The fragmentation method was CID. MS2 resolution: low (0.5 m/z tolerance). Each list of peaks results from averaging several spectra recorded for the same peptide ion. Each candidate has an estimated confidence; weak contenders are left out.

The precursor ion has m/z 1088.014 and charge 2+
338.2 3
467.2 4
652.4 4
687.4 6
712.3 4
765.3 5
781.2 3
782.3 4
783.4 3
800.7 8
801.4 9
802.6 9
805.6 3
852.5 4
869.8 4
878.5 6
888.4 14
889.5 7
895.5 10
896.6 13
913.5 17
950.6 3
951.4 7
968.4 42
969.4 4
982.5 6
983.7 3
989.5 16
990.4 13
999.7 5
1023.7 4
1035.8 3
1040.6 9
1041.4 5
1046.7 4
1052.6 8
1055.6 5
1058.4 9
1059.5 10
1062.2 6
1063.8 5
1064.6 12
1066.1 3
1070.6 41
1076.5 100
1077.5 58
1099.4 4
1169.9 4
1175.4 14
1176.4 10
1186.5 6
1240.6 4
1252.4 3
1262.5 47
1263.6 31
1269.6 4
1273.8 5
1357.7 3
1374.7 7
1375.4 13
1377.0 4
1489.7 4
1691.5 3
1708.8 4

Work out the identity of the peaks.
338.2 [y2+ +YR], 467.2 [y3+ +E], 801.4 [y6+ +NGY], 888.4 [y7+ +S], 989.5 [y8+ +T], 1076.5 [y9+ +S], 1175.4 [y10+ +V], 1262.5 [y11+ +S], 913.5 [b8+], 1186.5 [b11+ +SVS], 1374.7 [b13+ +TS], 1708.8 [b16+ +NGY], 1058.4 [y9-H2O+], 1059.5 [y9-NH3+], 782.3 [b7-H2O+], 895.5 [b8-H2O+], 896.6 [b8-NH3+], 982.5 [b9-H2O+], 1269.6 [b12-H2O+], 889.5 [y7+ isotope], 990.4 [y8+ isotope], 1077.5 [y9+ isotope], 1176.4 [y10+ isotope], 1263.6 [y11+ isotope]

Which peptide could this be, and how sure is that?
SNDLEQLLSVSTSNGYEYR
Confidence: 99%
Also possible: none found